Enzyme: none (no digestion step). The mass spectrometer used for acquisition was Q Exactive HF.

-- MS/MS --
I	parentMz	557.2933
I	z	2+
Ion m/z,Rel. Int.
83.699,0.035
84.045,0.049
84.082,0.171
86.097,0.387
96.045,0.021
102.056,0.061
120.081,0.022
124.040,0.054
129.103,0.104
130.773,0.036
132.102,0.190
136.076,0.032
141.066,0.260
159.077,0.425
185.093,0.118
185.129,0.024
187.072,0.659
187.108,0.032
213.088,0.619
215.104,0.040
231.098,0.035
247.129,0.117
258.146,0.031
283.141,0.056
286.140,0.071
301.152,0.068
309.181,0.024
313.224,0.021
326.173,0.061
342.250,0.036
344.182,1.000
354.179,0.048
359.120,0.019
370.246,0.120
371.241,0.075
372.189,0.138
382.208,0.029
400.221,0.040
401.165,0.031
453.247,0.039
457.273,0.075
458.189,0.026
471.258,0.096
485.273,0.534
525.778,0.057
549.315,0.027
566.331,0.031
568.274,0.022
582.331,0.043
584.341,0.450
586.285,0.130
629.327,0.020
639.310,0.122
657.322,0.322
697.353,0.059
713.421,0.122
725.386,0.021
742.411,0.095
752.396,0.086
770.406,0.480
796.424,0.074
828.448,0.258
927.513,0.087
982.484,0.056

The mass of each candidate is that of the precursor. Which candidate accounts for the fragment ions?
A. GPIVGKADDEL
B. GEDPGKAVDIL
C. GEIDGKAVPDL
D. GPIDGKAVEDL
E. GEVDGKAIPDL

Final answer: E, GEVDGKAIPDL. Matched b and y ions by option: 2 for A, 4 for B, 7 for C, 3 for D and 14 for E.

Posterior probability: 0.99
Peak identities: 344.182 y3, 187.072 b2, 213.088 int. PD, 770.406 b8, 159.077 a2, 86.097 imm L/I, 657.322 b7, 828.448 y8, 132.102 y1, 84.082 imm K-NH3, 372.189 int. DGKA, 586.285 b6, 639.310 b7-H2O, 713.421 y7, 370.246 int. GKAI, 185.093 int. PD-CO, 247.129 y2, 742.411 a8, 927.513 y9, 752.396 b8-H2O, 286.140 b3, 301.152 int. DGK, 102.056 imm E, 326.173 y3-H2O, 982.484 b10, 84.045 imm E-H2O, 215.104 int. VD, 400.221 int. VDGK, 187.108 int. VD-CO, 258.146 a3, 401.165 b4, 458.189 b5, 185.129 int. AI, 568.274 b6-H2O, 313.224 int. KAI, 629.327 a7